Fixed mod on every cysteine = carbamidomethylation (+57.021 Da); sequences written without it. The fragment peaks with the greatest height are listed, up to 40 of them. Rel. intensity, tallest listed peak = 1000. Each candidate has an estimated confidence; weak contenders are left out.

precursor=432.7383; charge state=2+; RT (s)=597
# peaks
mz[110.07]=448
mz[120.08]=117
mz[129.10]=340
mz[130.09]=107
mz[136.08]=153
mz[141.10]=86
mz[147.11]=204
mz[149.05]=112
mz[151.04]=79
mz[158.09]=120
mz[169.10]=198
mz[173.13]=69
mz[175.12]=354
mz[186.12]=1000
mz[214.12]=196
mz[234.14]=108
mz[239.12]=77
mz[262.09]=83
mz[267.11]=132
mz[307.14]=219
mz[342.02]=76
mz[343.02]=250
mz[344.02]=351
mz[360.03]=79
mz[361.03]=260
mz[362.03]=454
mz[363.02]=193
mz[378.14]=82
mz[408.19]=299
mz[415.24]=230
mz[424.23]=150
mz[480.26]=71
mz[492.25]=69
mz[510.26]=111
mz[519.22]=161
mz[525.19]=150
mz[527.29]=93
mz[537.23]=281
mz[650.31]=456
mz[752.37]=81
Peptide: RLDAAYR [90%]
Formula: C37H61N13O11; Error: +0.8 ppm; Explained intensity: 13%
Peak annotations:
m/z 136.08: immonium Y
m/z 158.09: y1-NH3
m/z 175.12: y1
m/z 424.23: precursor-NH3++
m/z 480.26: y4
m/z 510.26: b5-NH3
m/z 527.29: b5

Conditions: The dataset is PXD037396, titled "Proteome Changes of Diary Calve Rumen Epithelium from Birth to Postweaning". The biological material was derived from Bos taurus. Experimental condition: strain: Holstein; material: rumen epithelium. Digestion enzyme: trypsin. Spectra were acquired by HCD fragmentation; the instrument was Q Exactive HF.